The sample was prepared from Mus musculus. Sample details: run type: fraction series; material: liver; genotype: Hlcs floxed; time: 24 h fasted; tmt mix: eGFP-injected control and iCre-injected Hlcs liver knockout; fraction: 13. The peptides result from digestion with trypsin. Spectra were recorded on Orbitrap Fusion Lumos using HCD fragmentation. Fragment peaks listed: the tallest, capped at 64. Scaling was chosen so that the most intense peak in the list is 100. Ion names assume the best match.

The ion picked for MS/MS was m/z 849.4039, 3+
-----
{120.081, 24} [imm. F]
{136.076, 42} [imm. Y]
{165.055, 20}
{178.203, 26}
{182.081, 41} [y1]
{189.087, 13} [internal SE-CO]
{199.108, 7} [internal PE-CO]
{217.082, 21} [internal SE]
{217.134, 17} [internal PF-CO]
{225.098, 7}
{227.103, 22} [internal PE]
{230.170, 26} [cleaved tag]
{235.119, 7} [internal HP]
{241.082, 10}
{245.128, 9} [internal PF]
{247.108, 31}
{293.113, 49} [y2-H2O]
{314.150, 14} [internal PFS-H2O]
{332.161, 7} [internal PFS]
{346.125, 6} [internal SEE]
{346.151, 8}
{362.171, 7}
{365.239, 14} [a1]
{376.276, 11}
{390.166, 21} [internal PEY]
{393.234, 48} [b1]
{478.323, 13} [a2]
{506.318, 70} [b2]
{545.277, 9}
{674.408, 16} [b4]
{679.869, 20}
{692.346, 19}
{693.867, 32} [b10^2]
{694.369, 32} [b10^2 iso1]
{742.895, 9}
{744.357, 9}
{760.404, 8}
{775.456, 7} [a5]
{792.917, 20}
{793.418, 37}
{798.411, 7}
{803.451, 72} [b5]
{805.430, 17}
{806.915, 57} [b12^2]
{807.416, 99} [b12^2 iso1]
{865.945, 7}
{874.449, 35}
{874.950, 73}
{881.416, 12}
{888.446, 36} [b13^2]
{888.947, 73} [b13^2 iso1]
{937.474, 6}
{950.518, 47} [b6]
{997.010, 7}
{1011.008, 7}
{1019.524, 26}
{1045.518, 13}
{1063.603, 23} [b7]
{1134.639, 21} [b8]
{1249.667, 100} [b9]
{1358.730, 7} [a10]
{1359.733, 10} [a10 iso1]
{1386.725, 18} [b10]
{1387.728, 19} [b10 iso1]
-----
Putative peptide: [TMT6plex]-YLPAEFLADHPEYPFSEEY (confidence 99%)
Modified residues: a TMT 6/10/11-plex tag on the N-terminus
Molecular formula: C119[13C]4H165N22[15N]O36
Monoisotopic mass: 2545.1892 Da
Error: +0.3 ppm
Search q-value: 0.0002
Protein match: Aldo-keto reductase family 1, member C12 (Akr1c12, Q91X42)
Taxon: Mus musculus
Precursor neutral mass: 2545.190 Da
Residues whose order the peaks leave open: P3-A4, P11-E12, P14-E18